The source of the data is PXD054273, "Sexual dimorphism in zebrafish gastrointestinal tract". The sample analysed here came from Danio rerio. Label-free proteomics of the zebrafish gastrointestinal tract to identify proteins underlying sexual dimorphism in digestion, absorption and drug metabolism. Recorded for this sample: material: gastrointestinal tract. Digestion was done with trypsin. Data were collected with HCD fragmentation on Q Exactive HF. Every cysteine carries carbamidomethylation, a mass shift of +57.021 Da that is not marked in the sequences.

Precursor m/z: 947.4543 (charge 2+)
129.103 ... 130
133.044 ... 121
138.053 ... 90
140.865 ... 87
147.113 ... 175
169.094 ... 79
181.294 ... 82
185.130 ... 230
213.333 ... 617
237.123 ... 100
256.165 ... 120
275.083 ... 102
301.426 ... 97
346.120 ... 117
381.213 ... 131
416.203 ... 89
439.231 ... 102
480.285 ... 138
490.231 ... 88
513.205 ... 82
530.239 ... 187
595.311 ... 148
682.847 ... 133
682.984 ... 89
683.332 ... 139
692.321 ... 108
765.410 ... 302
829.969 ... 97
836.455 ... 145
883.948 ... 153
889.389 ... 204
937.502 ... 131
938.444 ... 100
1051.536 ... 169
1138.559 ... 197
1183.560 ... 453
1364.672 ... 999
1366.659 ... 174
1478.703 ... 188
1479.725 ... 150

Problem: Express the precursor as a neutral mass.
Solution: It is 1892.894 Da, since (m/z − 1.00728) × 2 gives that value.

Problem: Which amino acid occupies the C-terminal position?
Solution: The residue is lysine (K).

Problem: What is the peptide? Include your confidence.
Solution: LAACNPESNTAGLDVFSK (99%)

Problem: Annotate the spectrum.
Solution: 147.11 y1 | 381.21 y3 | 480.29 y4 | 595.31 y5 | 765.41 y7 | 836.46 y8 | 937.50 y9 | 1051.54 y10 | 1138.56 y11 | 1364.67 y13 | 682.85 y13++ | 1478.70 y14 | 185.13 b2 | 256.17 b3 | 416.20 b4 | 530.24 b5 | 129.10 y1-H2O | 513.21 b5-NH3 | 938.44 precursor-H2O++ | 275.08 int(CN) | 346.12 int(ACN) | 133.04 immonium C(cam)